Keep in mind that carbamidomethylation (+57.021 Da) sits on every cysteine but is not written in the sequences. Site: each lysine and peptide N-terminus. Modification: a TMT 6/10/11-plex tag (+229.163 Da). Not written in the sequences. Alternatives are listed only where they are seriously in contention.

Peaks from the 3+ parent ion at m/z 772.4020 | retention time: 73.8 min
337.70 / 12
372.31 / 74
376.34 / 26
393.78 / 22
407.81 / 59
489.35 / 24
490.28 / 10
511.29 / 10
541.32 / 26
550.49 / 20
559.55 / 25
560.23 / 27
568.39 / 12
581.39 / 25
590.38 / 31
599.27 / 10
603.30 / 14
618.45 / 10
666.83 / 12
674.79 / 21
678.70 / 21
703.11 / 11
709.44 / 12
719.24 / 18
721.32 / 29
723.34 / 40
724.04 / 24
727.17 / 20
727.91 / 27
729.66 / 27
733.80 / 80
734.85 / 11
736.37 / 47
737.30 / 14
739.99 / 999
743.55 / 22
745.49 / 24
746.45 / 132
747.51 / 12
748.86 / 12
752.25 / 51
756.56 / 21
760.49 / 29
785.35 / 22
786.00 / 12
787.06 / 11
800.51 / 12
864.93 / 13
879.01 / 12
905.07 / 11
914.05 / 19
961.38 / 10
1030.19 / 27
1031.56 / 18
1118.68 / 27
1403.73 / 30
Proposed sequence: SKS(ph)APTSPCDQELK
P(correct): 0.75
Lower-ranked matches: S(ph)KSAPTSPCDQELK (0.20)
Same sequence; the site is what is uncertain.
From protein: Protein kinase C epsilon type (Prkce, P16054)
Residues: 344-357
Organism: Mus musculus
What each peak is, assuming the first: b3-H3PO4++ (372.31), y1 (376.34), b4-H3PO4++ (407.81), y2 (489.35), y2 isotope (490.28), b7-H3PO4++ (550.49), b7-H2O++ (590.38), b9++ (727.91), b10-H3PO4++ (736.37), precursor-H3PO4+++ (739.99), b3-H3PO4 (743.55), y4 (746.45), y4 isotope (747.51), b10++ (785.35), y7 (1118.68), y10 (1403.73)

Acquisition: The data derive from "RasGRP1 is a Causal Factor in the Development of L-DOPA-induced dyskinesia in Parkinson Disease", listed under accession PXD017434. The sample comes from Mus musculus. The sample: material: striatum; treatment: L-DOPA; extract: phosphopeptide enrichment (Fe-NTA). The peptides come from proteins digested with trypsin. Instrument: Orbitrap Fusion (fragmentation by CID). Expect fragment mass errors of up to 0.5 m/z.